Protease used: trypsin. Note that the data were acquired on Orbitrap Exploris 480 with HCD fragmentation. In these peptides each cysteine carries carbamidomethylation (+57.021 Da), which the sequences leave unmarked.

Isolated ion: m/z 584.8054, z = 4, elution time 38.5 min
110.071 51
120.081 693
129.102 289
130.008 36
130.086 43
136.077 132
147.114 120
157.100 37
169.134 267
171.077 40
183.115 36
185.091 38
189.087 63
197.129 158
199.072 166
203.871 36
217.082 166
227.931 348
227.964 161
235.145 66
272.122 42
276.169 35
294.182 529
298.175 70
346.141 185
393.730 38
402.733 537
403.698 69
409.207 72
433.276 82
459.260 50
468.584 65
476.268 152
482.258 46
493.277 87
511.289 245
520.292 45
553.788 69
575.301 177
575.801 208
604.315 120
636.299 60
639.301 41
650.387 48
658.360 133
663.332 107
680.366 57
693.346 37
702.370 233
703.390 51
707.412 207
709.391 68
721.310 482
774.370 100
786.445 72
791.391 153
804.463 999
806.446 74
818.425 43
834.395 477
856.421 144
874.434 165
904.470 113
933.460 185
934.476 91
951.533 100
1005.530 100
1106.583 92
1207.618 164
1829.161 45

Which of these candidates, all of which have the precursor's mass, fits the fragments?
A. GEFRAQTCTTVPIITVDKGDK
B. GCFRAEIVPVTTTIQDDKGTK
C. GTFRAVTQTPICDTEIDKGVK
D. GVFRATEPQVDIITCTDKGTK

B, i.e. GCFRAEIVPVTTTIQDDKGTK.

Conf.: very high, 99%
Marked peaks: 120.08 imm F | 129.10 y1-H2O+ | 130.09 y1-NH3+ | 147.11 y1+ | 298.18 internal-PVT | 433.28 y4+ | 468.58 y13+++ | 553.79 y10++ | 604.32 y11++ | 663.33 y6+ | 702.37 y13++ | 721.31 b6+ | 774.37 y7-NH3+ | 791.39 y7+ | 834.40 b7+ | 904.47 y8+ | 933.46 b8+ | 1005.53 y9+ | 1106.58 y10+ | 1207.62 y11+